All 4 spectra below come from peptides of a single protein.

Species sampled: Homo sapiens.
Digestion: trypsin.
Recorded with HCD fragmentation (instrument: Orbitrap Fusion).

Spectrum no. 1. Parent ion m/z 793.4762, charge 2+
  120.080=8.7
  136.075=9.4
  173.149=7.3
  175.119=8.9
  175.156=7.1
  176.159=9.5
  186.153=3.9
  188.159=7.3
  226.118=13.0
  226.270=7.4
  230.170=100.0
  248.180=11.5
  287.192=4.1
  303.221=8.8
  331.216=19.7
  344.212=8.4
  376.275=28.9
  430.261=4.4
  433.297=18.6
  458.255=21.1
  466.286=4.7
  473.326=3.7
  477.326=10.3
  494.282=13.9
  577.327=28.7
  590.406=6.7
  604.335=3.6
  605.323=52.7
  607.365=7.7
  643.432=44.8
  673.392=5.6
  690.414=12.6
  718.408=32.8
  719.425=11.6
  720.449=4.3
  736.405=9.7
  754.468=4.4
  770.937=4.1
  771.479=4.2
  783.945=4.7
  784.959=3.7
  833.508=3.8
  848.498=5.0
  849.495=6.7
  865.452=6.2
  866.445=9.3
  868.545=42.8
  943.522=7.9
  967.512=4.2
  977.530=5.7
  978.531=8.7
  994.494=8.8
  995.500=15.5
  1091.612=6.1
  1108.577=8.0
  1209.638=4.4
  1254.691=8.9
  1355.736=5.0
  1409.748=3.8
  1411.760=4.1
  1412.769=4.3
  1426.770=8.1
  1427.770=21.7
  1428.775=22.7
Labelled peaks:
- cleaved tag, 230.170
- b3+, 605.323
- y4+, 643.432
- y6+, 868.545
- b4+, 718.408
- y1+, 376.275
- a3+, 577.327
- b2+, 458.255
- y2+, 433.297
- a4+, 690.414
- immonium F, 120.080
- b1+, 344.212
- b6+, 943.522
- a2+, 430.261
- y5-NH3+, 754.468
- precursor-NH3++, 784.959
Candidate peptides: {"[+229.1629]-NNFIPQPIGK[+229.1629]": "high"}

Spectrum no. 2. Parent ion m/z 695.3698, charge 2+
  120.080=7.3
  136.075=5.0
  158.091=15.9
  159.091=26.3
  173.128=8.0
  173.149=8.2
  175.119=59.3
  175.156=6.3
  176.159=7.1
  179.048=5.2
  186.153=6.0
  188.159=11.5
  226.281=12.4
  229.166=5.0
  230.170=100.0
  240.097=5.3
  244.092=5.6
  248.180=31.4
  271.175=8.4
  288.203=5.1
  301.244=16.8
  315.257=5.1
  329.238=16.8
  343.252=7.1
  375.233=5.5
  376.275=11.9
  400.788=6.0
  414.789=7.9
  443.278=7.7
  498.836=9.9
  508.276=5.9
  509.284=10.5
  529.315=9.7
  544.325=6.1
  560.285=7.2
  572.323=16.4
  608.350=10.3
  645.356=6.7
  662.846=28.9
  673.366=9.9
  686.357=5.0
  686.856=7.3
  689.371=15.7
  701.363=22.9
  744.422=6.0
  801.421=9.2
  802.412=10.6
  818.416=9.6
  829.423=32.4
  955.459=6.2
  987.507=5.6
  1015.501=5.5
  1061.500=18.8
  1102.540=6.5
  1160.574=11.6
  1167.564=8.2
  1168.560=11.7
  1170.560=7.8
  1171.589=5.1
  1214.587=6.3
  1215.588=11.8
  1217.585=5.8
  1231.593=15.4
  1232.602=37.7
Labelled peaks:
- cleaved tag, 230.170
- y1+, 175.119
- b5+, 829.423
- immonium W, 159.091
- b4+, 701.363
- y8+, 1061.500
- b1+, 329.238
- a1+, 301.244
- b3+, 572.323
- y1-NH3+, 158.091
- y5+, 689.371
- a4+, 673.366
- y6+, 818.416
- y2-NH3+, 271.175
- b2+, 443.278
- precursor-NH3++, 686.856
- b7+, 1102.540
- a3+, 544.325
- a6+, 987.507
- y3+, 375.233
- b6+, 1015.501
- y2+, 288.203
- precursor-H2O++, 686.357
Candidate peptides: {"[+229.1629]-VNEEQWSLR": "high"}

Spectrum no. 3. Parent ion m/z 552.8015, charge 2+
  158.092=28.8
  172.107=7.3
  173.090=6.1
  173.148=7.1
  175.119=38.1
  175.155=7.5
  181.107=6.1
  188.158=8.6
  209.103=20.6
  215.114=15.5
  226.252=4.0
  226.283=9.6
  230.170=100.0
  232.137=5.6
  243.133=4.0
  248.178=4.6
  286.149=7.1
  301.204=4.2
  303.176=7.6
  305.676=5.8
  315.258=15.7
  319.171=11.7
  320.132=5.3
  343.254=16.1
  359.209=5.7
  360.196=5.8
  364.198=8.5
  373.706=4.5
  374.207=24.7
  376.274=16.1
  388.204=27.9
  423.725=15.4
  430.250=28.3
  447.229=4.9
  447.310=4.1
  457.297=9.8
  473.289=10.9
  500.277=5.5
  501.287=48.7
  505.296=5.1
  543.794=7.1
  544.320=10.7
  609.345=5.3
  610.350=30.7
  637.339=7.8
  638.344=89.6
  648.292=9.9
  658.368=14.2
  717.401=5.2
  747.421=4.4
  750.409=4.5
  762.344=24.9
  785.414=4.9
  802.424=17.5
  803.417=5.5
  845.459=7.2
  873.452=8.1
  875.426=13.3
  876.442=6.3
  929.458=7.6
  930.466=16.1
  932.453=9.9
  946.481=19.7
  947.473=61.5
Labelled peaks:
- cleaved tag, 230.170
- y1+, 175.119
- y1-NH3+, 158.092
- y8+, 762.344
- b6+, 802.424
- b1+, 343.254
- b8+, 930.466
- a1+, 315.258
- y2-NH3+, 215.114
- b4+, 658.368
- b3+, 544.320
- y7+, 648.292
- b2+, 457.297
- b7+, 873.452
- y3+, 303.176
- a7+, 845.459
- y3-NH3+, 286.149
- precursor-H2O++, 543.794
- y4+, 360.196
- y2+, 232.137
- y5+, 447.229
Candidate peptides: {"[+229.1629]-LNSNSGAGR": "high"}

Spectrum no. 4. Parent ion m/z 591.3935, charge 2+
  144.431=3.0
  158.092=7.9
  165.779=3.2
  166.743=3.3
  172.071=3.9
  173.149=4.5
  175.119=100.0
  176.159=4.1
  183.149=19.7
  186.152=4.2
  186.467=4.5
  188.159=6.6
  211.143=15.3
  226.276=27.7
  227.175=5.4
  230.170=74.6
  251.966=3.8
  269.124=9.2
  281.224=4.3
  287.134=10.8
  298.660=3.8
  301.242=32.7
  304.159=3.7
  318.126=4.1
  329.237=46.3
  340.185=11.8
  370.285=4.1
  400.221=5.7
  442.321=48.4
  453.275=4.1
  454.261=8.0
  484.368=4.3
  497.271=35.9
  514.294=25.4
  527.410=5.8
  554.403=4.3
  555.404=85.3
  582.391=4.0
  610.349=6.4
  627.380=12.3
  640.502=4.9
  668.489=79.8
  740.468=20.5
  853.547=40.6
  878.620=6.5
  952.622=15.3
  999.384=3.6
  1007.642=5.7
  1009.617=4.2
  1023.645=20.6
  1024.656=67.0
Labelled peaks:
- y1+, 175.119
- b3+, 555.404
- b4+, 668.489
- cleaved tag, 230.170
- b2+, 442.321
- b1+, 329.237
- y7+, 853.547
- y4-NH3+, 497.271
- a1+, 301.242
- y4+, 514.294
- y6+, 740.468
- internal-LP-CO, 183.149
- internal-LP, 211.143
- y5+, 627.380
- internal-PLE, 340.185
- y2-NH3+, 287.134
- y1-NH3+, 158.092
- b6+, 878.620
- y5-NH3+, 610.349
- a3+, 527.410
- y3-NH3+, 400.221
- internal-LL, 227.175
- precursor-H2O++, 582.391
- y2+, 304.159
Candidate peptides: {"[+229.1629]-VLLLPLER": "high"}

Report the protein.
E3 ubiquitin-protein ligase UBR5 (UBR5, O95071).